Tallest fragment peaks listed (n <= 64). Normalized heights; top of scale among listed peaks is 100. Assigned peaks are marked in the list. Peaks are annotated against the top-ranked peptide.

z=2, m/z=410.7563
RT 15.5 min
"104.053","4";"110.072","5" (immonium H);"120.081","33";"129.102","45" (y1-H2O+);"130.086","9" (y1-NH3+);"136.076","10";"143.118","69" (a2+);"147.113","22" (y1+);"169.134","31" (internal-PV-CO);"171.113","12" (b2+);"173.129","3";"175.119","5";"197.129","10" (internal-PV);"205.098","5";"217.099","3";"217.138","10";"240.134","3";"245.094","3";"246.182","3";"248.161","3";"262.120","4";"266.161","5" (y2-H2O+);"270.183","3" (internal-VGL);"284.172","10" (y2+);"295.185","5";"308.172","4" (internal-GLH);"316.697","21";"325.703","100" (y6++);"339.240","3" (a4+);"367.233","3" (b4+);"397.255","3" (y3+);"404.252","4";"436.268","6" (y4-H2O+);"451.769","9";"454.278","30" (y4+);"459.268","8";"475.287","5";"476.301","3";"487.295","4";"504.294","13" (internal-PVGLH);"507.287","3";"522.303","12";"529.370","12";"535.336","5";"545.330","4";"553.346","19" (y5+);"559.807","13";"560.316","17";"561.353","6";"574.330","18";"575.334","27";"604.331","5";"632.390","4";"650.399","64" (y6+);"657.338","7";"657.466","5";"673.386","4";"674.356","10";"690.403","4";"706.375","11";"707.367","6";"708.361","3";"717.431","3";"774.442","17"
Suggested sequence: GIPVGLHK (99%)
Modified residues: none
Monoisotopic mass: 819.4967 Da
Precursor mass error: +1.7 ppm
Explained intensity: 57%
Bonds covered: 6 of 7
Neutral mass: 819.498 Da
Residues the ladder does not order: G1-I2

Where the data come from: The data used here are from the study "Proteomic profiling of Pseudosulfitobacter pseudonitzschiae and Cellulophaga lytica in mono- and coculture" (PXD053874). The study covers Cellulophaga lytica and Pseudosulfitobacter pseudonitzschiae. The sample: material: cells from agar colonies; medium: RMAR agar (1.2% agar). The sample was digested using trypsin. Measured on Orbitrap Exploris 480 (HCD).